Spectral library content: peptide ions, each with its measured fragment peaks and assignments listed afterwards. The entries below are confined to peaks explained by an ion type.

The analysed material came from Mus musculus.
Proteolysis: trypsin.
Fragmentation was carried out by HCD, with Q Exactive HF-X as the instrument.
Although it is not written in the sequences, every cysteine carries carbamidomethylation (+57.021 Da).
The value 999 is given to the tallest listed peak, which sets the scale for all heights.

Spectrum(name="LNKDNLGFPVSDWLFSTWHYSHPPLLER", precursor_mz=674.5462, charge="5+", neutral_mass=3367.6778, mz=[110.072,120.081,159.092,175.119,228.135,362.721,389.146,399.188,502.230,624.828,625.327,627.393,717.878,724.437,755.407,757.704,758.039,768.382,811.910,812.410,823.081,861.492,885.443,885.943,902.472,941.989,942.484,948.532,1035.018,1035.522,1136.060], y=[117,999,350,97,75,429,188,158,87,90,133,114,96,376,243,97,260,106,236,403,96,75,556,788,264,185,372,107,88,176,143], ion=["imm(H)","imm(F)","imm(W)","y1","b2","y6²⁺","SDW internal","PVSD internal","SDWL internal","y10²⁺","y10²⁺ 13C","y5","y11²⁺","y6","b7","y18³⁺","y18³⁺ 13C","y12²⁺","y13²⁺","y13²⁺ 13C","y20³⁺","y7","y14²⁺","y14²⁺ 13C","b8","y15²⁺","y15²⁺ 13C","y8","y16²⁺","y16²⁺ 13C","y18²⁺"])
Reliability: 0.99

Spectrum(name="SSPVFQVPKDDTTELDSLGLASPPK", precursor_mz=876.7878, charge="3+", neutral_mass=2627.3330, mz=[120.081,129.103,147.077,147.113,169.134,173.129,185.092,197.129,201.124,244.165,254.114,272.124,276.135,341.219,344.198,371.193,375.200,428.251,472.258,499.286,571.322,612.373,646.319,669.392,745.386,782.475,869.516,942.484,971.978,984.532,992.017,1047.533,1097.614,1129.578,1227.631], y=[273,193,91,159,291,138,98,237,176,242,136,91,114,999,91,196,85,245,164,113,253,96,96,642,162,134,280,367,122,434,109,94,191,154,131], ion=["imm(F)","y1-H2O","a2","y1","PV-CO internal","SL-CO internal","SP internal","PV internal","SL internal","y2","b3-H2O","b3","FQ internal","y3","PVF internal","b4","VFQ internal","y4","PVFQ internal","y5","PVFQV internal","y6","b6","y7","b7","y8","y9","y18²⁺","b18-NH3²⁺","y10","y19²⁺","y20-NH3²⁺","y11","y21²⁺","y23²⁺"])
Reliability: 0.99